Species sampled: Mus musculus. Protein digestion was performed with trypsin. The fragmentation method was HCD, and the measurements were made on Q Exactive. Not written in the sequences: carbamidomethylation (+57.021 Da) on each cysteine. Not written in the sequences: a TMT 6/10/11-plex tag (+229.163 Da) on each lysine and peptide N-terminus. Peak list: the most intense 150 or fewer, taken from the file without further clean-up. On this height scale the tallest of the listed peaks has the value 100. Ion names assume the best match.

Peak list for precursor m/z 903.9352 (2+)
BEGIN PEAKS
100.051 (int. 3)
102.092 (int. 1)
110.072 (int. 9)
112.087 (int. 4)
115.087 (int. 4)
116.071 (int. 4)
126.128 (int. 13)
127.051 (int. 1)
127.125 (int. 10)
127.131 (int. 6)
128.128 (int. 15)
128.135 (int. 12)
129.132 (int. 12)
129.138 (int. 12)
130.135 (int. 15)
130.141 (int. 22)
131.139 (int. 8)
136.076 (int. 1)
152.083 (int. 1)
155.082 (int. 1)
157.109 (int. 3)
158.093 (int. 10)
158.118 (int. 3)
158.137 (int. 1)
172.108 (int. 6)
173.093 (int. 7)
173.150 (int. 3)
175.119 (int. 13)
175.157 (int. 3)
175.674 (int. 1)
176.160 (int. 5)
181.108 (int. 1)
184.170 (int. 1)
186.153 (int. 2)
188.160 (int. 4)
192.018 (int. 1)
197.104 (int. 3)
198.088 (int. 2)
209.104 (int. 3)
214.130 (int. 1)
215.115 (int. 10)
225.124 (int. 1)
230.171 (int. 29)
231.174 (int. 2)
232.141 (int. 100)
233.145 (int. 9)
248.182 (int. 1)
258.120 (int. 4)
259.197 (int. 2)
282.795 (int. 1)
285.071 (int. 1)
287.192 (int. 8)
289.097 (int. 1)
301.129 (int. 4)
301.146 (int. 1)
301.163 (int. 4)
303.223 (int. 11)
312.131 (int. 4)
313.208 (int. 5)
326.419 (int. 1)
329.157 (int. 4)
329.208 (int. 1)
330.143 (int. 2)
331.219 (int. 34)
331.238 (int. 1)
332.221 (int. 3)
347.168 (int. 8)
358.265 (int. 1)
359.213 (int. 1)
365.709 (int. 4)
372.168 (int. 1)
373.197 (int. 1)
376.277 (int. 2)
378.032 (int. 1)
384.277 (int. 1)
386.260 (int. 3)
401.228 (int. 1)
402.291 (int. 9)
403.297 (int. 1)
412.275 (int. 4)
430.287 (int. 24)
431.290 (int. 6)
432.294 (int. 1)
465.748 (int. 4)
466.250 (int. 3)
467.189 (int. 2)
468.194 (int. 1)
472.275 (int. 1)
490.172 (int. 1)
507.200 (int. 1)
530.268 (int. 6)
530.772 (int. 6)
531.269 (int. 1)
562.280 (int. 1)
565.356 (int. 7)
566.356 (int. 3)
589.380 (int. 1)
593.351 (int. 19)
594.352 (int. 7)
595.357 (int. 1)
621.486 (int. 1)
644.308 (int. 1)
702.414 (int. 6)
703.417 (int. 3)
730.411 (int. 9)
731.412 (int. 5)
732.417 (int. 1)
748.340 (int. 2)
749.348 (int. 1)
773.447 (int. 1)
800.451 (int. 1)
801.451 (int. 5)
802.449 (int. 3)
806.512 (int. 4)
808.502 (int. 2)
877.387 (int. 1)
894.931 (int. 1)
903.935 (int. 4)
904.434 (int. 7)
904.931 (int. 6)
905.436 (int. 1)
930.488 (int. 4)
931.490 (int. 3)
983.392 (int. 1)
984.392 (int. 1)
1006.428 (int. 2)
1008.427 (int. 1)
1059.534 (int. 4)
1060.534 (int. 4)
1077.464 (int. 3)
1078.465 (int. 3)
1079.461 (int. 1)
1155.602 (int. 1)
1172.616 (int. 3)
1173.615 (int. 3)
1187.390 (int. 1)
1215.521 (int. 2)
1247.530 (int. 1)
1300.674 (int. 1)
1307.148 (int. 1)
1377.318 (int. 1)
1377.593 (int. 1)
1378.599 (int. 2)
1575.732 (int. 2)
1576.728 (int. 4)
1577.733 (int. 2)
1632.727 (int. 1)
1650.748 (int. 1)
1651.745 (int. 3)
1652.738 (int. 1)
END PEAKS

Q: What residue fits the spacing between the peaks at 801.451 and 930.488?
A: The interval measures 129.037 and matches glutamate (E), residue mass 129.043.

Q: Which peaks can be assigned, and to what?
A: 110.072 [Imm-H], 112.087 [Imm-R-NH3], 126.128 [tag reporter], 127.125 [tag reporter], 127.131 [tag reporter], 128.128 [tag reporter], 128.135 [tag reporter], 129.132 [tag reporter], 129.138 [tag reporter], 130.135 [tag reporter], 130.141 [tag reporter], 131.139 [tag reporter], 136.076 [Imm-Y], 157.109 [y1-H2O], 158.093 [y1-NH3], 175.119 [y1], 181.108 [int HA-CO], 209.104 [int HA], 214.130 [y2-H2O], 215.115 [y2-NH3], 230.171 [intact tag], 231.174 [intact tag iso1], 232.141 [y2], 233.145 [y2 iso1], 289.097 [int QC], 301.129 [int YH], 303.223 [a1], 329.157 [y3-H2O], 330.143 [y3-NH3], 331.219 [b1], 332.221 [b1 iso1], 347.168 [y3], 372.168 [int YHA], 402.291 [a2], 403.297 [a2 iso1], 412.275 [b2-H2O], 430.287 [b2], 431.290 [b2 iso1], 432.294 [b2 iso2], 465.748 [b6++], 466.250 [b6++ iso1], 467.189 [int HAEE], 468.194 [int HAEE iso1], 490.172 [y4-NH3], 507.200 [y4], 530.268 [b7++], 530.772 [b7++ iso1], 531.269 [b7++ iso2], 565.356 [a3], 566.356 [a3 iso1], 593.351 [b3], 594.352 [b3 iso1], 595.357 [b3 iso2], 702.414 [a4], 703.417 [a4 iso1], 730.411 [b4], 731.412 [b4 iso1], 732.417 [b4 iso2], 748.340 [y6], 749.348 [y6 iso1], 773.447 [a5], 801.451 [b5], 802.449 [b5 iso1], 877.387 [y7], 894.931 [precursor-H2O++], 903.935 [precursor++], 904.434 [precursor++ iso1], 904.931 [precursor++ iso2], 905.436 [precursor++ iso3], 930.488 [b6], 931.490 [b6 iso1], 1006.428 [y8], 1059.534 [b7], 1060.534 [b7 iso1], 1077.464 [y9], 1078.465 [y9 iso1], 1079.461 [y9 iso2], 1172.616 [b8], 1173.615 [b8 iso1], 1300.674 [b9], 1377.593 [y11], 1378.599 [y11 iso1], 1575.732 [b11]

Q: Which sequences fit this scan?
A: TVYHAEEIQCN[Deamidated]GR
Match confidence: very strong, 99%
Next best: none